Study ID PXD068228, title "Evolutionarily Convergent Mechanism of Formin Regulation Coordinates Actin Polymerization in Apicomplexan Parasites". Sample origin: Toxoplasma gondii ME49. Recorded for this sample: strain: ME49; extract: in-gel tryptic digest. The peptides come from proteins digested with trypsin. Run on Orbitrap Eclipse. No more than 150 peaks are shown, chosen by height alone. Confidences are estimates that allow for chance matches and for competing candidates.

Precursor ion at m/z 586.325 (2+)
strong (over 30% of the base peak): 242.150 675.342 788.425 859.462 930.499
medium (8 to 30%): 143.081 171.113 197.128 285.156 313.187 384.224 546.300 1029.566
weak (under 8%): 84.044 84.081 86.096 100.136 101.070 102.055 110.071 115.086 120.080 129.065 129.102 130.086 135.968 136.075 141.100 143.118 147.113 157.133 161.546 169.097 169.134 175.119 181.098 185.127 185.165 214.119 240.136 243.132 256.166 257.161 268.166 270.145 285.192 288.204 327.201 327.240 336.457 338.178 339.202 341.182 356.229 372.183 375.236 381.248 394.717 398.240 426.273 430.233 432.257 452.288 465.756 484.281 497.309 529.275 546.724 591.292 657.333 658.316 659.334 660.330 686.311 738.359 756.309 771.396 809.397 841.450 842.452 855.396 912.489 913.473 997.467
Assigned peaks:
mz,ion
175.119,y1
288.204,y2
375.236,y3
432.257,y4
546.300,y5
675.342,y6
338.178,y6^2
788.425,y7
394.717,y7^2
859.462,y8
430.233,y8^2
930.499,y9
465.756,y9^2
1029.566,y10
143.081,b2
242.150,b3
313.187,b4
384.224,b5
497.309,b6
529.275,y5-NH3
657.333,y6-H2O
658.316,y6-NH3
771.396,y7-NH3
841.450,y8-H2O
912.489,y9-H2O
913.473,y9-NH3
115.086,a2
285.192,a4
356.229,a5
143.118,int AV-CO
157.133,int AI-CO
171.113,int AV
185.127,int AI
243.132,int IE
256.166,int AAI
84.044,imm E-H2O
86.096,imm L/I
102.055,imm E
Candidate: AAVAAIENGSLR
P(correct): 99%
Mods: none
Elemental formula: C49H86N16O17
Share of listed intensity explained: 84%
Cleavages seen: 10 of 11
Organism: Toxoplasma gondii